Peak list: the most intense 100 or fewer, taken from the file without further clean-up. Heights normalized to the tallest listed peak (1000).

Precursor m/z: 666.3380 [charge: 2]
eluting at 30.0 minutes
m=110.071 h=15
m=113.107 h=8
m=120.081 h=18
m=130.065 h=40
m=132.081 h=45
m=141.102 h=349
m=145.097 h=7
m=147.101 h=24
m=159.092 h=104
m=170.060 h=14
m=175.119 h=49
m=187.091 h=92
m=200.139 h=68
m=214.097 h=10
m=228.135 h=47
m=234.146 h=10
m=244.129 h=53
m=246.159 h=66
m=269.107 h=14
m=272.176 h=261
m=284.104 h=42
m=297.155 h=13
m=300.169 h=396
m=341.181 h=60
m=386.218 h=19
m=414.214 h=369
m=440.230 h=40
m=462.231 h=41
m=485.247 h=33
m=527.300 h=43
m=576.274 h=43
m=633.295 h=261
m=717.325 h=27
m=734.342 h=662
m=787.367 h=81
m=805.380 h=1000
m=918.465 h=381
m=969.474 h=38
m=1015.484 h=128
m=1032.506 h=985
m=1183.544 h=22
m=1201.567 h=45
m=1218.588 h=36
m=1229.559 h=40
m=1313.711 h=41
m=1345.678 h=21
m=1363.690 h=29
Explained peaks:
mz,ion
175.119,y1+ +R
246.159,y2+ +A
462.231,y4+ +SE
576.274,y5+ +N
633.295,y6+ +G
734.342,y7+ +T
805.380,y8+ +A
918.465,y9+ +L
1032.506,y10+ +N
1218.588,y11+ +W
300.169,b2+ +LW
414.214,b3+ +N
527.300,b4+ +L
787.367,y8-H2O+
1015.484,y10-NH3+
1201.567,y11-NH3+
272.176,a2+
386.218,a3+
200.139,int NL-CO
228.135,int NL
159.092,imm(W)
Putative peptide: LWNLATGNSEAR (prob. 0.99)
Molecular formula: C57H90N18O19
Theoretical neutral mass: 1330.6630 Da
Share of listed intensity explained: 82%
Precursor neutral mass: 1330.661 Da
Order not shown by the fragments: S9-E10

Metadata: Protease used: trypsin.